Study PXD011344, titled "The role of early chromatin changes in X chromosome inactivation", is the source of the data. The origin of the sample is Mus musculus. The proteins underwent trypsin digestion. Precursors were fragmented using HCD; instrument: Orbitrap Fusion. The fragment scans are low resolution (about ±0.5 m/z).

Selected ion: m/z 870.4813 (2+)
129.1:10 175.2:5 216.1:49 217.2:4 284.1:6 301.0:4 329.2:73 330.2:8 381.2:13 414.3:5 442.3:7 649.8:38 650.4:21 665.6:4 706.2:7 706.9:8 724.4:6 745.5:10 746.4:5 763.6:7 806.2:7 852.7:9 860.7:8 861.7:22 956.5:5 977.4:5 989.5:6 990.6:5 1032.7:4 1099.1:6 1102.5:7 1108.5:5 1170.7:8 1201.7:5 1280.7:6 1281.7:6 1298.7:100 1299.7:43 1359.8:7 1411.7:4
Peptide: TNIIPVIEDARHPHK (high)
Modifications: none
Molecular formula: C77H126N24O22
Monoisotopic mass: 1738.9479 Da
Cleavages seen: 9 of 14
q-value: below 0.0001
From protein: rRNA 2'-O-methyltransferase fibrillarin (Fbl, P35550)
Position in protein: 214-228
Measured neutral mass: 1738.948 Da
Assigned peaks:
| m/z | ion |
|---|---|
| 1298.7 | y11 |
| 329.2 | b3 |
| 216.1 | b2 |
| 1299.7 | y11 isotope |
| 649.8 | y11 2+ |
| 861.7 | p-H2O 2+ |
| 381.2 | y3 |
| 745.5 | y6 |
| 129.1 | y1-H2O |
| 1102.5 | y9 |
| 442.3 | b4 |
| 1359.8 | b12 |
| 1280.7 | y11-H2O |
| 284.1 | y2 |
| 989.5 | y8 |
| 977.4 | b9-H2O |
| 414.3 | a4 |
| 1201.7 | y10 |
| 746.4 | y6 isotope |
| 1411.7 | y12 |